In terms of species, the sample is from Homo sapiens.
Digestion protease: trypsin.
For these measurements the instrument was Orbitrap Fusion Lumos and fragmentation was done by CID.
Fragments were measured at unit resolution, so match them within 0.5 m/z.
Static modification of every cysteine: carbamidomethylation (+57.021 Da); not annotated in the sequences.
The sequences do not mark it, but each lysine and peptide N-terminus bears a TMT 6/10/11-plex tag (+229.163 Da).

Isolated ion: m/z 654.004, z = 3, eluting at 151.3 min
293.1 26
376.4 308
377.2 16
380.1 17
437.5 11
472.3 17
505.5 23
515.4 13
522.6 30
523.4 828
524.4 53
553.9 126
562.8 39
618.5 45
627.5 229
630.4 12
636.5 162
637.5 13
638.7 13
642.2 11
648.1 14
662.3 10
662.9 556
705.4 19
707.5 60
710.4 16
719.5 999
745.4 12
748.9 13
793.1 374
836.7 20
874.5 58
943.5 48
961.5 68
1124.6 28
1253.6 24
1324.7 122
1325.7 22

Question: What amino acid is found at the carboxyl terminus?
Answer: K = lysine.

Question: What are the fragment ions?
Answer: 376.4 -> y1 | 377.2 -> y1 M+1 | 505.5 -> y2-H2O | 515.4 -> b3 | 523.4 -> y2 | 524.4 -> y2 M+1 | 553.9 -> b8-H2O++ | 562.8 -> b8++ | 627.5 -> b9++ | 630.4 -> b4 | 636.5 -> y3 | 637.5 -> y3 M+1 | 662.9 -> b10++ | 707.5 -> y4 | 719.5 -> b11++ | 745.4 -> b5 | 793.1 -> b12++ | 874.5 -> b6 | 943.5 -> b7-H2O | 961.5 -> b7 | 1124.6 -> b8 | 1253.6 -> b9 | 1324.7 -> b10 | 1325.7 -> b10 M+1

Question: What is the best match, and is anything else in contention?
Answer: DGIDDESYEAIFK (firm, 99%)